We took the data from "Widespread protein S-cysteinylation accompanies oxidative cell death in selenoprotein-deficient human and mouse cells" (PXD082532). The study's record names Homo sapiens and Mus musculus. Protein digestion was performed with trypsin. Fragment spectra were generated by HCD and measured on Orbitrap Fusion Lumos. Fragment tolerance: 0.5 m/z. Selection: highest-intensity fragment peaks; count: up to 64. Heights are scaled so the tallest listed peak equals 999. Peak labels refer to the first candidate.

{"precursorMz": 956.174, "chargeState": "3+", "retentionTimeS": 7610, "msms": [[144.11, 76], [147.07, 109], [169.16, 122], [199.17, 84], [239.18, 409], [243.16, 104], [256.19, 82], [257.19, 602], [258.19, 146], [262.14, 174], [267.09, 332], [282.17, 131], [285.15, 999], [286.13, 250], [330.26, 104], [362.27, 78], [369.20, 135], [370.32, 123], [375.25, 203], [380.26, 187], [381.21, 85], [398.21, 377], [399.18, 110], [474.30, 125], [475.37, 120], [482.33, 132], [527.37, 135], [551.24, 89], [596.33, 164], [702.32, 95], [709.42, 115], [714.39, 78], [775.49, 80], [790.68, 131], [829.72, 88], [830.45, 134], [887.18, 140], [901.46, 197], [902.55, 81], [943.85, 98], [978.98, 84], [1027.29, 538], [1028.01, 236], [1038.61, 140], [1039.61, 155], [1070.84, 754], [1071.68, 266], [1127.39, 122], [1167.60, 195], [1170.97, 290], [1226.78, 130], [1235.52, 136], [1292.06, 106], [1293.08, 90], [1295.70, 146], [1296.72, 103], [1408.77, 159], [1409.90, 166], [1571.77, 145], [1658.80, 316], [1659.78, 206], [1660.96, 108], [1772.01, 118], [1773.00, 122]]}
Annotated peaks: y1 = 147.07; y2 = 262.14; y3 = 375.25; y4 = 474.30; y6 = 702.32; y7 = 830.45; y8 = 901.46; y9 = 1038.61; y10 = 1167.60; y12 = 1408.77; y14 = 1658.80; y14 2+ = 829.72; y15 = 1772.01; y17 2+ = 978.98; y18 2+ = 1027.29; y19 2+ = 1070.84; y19 3+ = 714.39; y20 2+ = 1127.39; y21 2+ = 1170.97; y22 2+ = 1235.52; y23 2+ = 1292.06; b2 = 285.15; b3 = 398.21; b4 = 527.37; b2-H2O = 267.09; b3-H2O = 380.26; b5-H2O = 596.33; b6-H2O = 709.42; a1 = 144.11; a2 = 257.19; y11 or b12 = 1295.70; y13 or b14 = 1571.77; b3 13C = 399.18; y8 13C = 902.55; y12 13C = 1409.90; y14 13C = 1659.78; y15 13C = 1773.00
Peptide call: (ac)-ELLESISPALLSYLQEHAQEVVLDK (prob. 75%)
Observed mass: 2865.500 Da